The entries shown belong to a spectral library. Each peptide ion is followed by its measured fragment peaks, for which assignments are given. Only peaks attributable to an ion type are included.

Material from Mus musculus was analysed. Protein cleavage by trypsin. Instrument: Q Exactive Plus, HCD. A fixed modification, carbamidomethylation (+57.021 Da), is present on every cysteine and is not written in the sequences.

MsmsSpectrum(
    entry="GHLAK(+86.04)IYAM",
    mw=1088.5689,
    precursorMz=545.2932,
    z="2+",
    MZ=np.array([104.053, 110.071, 136.076, 150.059, 167.093, 195.088, 207.114, 221.097, 235.109, 249.160, 251.150, 277.156, 288.170, 297.176, 308.172, 353.716, 379.209, 384.162, 399.261, 565.349, 575.331, 593.342, 678.434, 688.419, 706.428, 711.388, 841.497, 869.497, 940.543]),
    int=np.array([14.03, 10.47, 100.00, 69.43, 2.91, 25.22, 13.90, 32.81, 13.04, 4.64, 3.66, 3.28, 5.55, 22.00, 29.96, 3.21, 31.35, 3.20, 8.61, 14.79, 9.41, 74.90, 9.05, 8.38, 51.42, 3.14, 4.41, 12.36, 3.41]),
    label=["immonium M", "immonium H", "immonium Y", "y1", "a2", "b2", "internal YA-28", "y2", "internal YA", "internal IY-28", "internal HL", "internal IY", "b5-18^2", "b5^2", "b3", "b6^2", "b4", "y3", "internal LAK(+86.04)", "a5", "b5-18", "b5", "a6", "b6-18", "b6", "y5", "a7", "b7", "b8"]
)
Match probability: 0.90

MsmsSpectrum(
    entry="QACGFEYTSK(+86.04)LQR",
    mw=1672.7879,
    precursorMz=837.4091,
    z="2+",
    MZ=np.array([101.071, 120.081, 133.043, 172.109, 175.120, 177.102, 182.093, 183.076, 200.104, 205.100, 218.061, 277.120, 289.097, 302.172, 303.178, 334.143, 342.125, 343.108, 360.134, 365.129, 399.145, 400.129, 416.262, 494.171, 546.212, 547.203, 630.397, 675.261, 676.247, 699.416, 717.428, 801.454, 818.476, 828.403, 981.542, 1092.573, 1110.588, 1257.650, 1314.681, 1474.704, 1545.743]),
    int=np.array([12.66, 19.47, 42.43, 35.33, 39.38, 10.99, 43.38, 11.76, 33.30, 20.75, 18.46, 10.55, 7.38, 7.46, 17.88, 10.28, 15.15, 35.50, 13.93, 20.95, 7.03, 42.02, 19.47, 8.30, 7.63, 9.45, 14.00, 9.69, 6.99, 7.64, 46.24, 7.93, 79.49, 42.07, 98.83, 25.93, 100.00, 28.00, 66.11, 54.98, 9.69]),
    label=["a1", "immonium F", "immonium C(cam)", "a2", "y1", "internal GF-28", "b2-18", "b2-17", "b2", "internal GF", "internal CG", "internal FE", "internal ACG", "internal SK(+86.04)", "y2", "internal GFE", "b3-18", "b3-17", "b3", "internal CGF", "b4-18", "b4-17", "y3", "internal CGFE", "b5-18", "b5-17", "y4", "b6-18", "b6-17", "y5-18", "y5", "y6-17", "y6", "precursor-18^2", "y7", "y8-18", "y8", "y9", "y10", "y11", "y12"]
)
Match probability: 0.90

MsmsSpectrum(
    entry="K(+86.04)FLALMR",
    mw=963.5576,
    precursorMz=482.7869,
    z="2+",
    MZ=np.array([104.053, 112.087, 120.081, 157.134, 158.093, 175.119, 185.129, 187.145, 217.137, 233.166, 245.132, 261.161, 289.134, 298.214, 306.160, 332.197, 334.213, 344.198, 362.208, 402.218, 419.245, 445.285, 457.283, 473.254, 475.294, 490.282, 586.341, 603.367, 733.410, 750.435]),
    int=np.array([2.32, 1.16, 6.03, 2.40, 5.11, 24.38, 5.73, 28.00, 3.33, 3.23, 2.72, 4.24, 15.33, 5.07, 7.74, 8.11, 69.04, 1.86, 8.98, 7.71, 11.07, 1.45, 1.93, 3.97, 8.87, 38.21, 3.86, 100.00, 2.03, 66.02]),
    label=["immonium M", "immonium R-17", "immonium F", "internal LA-28", "y1-17", "y1", "internal LA", "a1", "internal LM-28", "internal FL-28", "internal LM", "internal FL", "y2-17", "internal LAL", "y2", "internal FLA", "a2", "b2-18", "b2", "y3-17", "y3", "internal FLAL", "b3-18", "y4-17", "b3", "y4", "y5-17", "y5", "y6-17", "y6"]
)
Match probability: 0.90

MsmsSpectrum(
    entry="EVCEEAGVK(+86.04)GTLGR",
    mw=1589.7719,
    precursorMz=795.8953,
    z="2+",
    MZ=np.array([102.055, 133.043, 158.092, 175.119, 201.124, 211.108, 229.118, 232.141, 259.092, 262.087, 290.081, 345.228, 371.139, 373.211, 389.150, 401.114, 419.125, 446.272, 490.164, 500.183, 503.295, 629.231, 700.268, 717.427, 816.497, 873.519, 944.557, 1073.599, 1185.617, 1202.642, 1362.670]),
    int=np.array([7.04, 52.69, 4.60, 10.62, 42.09, 10.66, 7.37, 16.81, 5.56, 19.24, 37.38, 8.87, 23.02, 4.53, 8.81, 7.85, 34.99, 5.18, 6.21, 7.70, 50.73, 6.20, 5.43, 55.22, 22.13, 100.00, 85.35, 54.88, 4.34, 36.89, 29.25]),
    label=["a1", "immonium C(cam)", "y1-17", "y1", "a2", "b2-18", "b2", "y2", "internal EE", "internal CE-28", "internal CE", "y3", "b3-18", "internal K(+86.04)GT", "b3", "internal CEE-18", "internal CEE", "y4", "internal CEEA", "b4-18", "y5", "b5-18", "b6-18", "y6", "y7", "y8", "y9", "y10", "y11-17", "y11", "y12"]
)
Match probability: 0.90

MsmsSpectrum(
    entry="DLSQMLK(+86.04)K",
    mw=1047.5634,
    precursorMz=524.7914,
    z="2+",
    MZ=np.array([101.071, 129.103, 130.087, 147.113, 198.088, 201.124, 216.098, 229.119, 298.141, 316.154, 328.224, 343.236, 347.139, 361.246, 373.191, 426.201, 459.268, 474.331, 605.372, 716.401, 733.435, 802.457, 803.440, 820.463]),
    int=np.array([1.70, 4.33, 5.75, 8.25, 1.67, 100.00, 16.16, 16.17, 2.23, 1.52, 4.79, 3.98, 13.78, 26.34, 1.75, 1.45, 4.56, 12.55, 16.11, 7.86, 3.44, 2.30, 2.68, 27.15]),
    label=["immonium Q", "y1-18", "y1-17", "y1", "internal SQ-18", "a2", "internal SQ", "b2", "b3-18", "b3", "internal LK(+86.04)", "y2-18", "internal SQM", "y2", "internal QML", "b4-18", "internal MLK(+86.04)", "y3", "y4", "y5-17", "y5", "y6-18", "y6-17", "y6"]
)
Match probability: 0.90